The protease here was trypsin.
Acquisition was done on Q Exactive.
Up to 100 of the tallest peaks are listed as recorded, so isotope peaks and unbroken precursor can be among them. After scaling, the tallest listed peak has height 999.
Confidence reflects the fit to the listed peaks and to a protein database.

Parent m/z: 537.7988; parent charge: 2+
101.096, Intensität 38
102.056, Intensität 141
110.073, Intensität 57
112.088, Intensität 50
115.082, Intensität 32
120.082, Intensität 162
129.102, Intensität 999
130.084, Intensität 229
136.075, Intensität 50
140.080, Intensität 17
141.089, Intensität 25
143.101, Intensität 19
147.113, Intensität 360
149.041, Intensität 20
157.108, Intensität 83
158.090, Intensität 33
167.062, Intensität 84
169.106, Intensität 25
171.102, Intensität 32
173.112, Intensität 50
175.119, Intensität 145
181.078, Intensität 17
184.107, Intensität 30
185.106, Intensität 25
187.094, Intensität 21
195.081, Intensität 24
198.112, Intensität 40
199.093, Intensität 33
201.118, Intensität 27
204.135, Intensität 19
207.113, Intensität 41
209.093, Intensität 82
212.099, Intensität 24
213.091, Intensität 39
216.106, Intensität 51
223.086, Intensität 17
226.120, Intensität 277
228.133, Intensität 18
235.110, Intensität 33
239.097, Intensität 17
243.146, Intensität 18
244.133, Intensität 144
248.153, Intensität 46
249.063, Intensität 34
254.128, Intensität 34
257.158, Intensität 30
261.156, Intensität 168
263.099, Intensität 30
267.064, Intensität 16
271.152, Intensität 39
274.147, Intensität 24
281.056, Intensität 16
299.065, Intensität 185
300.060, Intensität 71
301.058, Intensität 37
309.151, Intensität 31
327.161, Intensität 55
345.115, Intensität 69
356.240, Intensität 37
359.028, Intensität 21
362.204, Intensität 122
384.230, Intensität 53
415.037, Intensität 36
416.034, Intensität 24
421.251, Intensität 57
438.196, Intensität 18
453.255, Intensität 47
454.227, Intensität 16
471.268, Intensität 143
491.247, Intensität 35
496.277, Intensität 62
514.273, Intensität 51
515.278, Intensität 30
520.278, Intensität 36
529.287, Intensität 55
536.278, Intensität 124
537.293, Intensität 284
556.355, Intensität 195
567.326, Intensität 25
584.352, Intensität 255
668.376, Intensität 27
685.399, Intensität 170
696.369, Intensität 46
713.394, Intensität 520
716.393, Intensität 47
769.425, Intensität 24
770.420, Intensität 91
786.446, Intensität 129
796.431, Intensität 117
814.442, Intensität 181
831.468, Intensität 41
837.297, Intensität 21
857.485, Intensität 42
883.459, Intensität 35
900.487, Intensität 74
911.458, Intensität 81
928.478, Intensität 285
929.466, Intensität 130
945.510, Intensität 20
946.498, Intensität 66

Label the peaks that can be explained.
147.113 [y1 +K], 261.156 [y2 +N], 362.204 [y3 +T], 491.247 [y4 +E], 271.152 [b2 +RN], 471.268 [b4 +LS], 584.352 [b5 +I], 713.394 [b6 +E], 814.442 [b7 +T], 928.478 [b8 +N], 129.102 [y1-H2O], 243.146 [y2-H2O], 244.133 [y2-NH3], 900.487 [y8-H2O], 254.128 [b2-NH3], 453.255 [b4-H2O], 567.326 [b5-NH3], 696.369 [b6-NH3], 796.431 [b7-H2O], 911.458 [b8-NH3], 356.240 [a3], 556.355 [a5], 685.399 [a6], 786.446 [a7], 529.287 [parent-NH3++], 102.056 [E immonium], 112.088 [R-NH3 immonium]

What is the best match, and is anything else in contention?
RNLSIETNK (confidence 99%)

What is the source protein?
Clathrin light chain (KY290_014579, A0ABQ7VQ63), residues 169 to 177.

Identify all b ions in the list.
b2, b4, b5, b6, b7 and b8.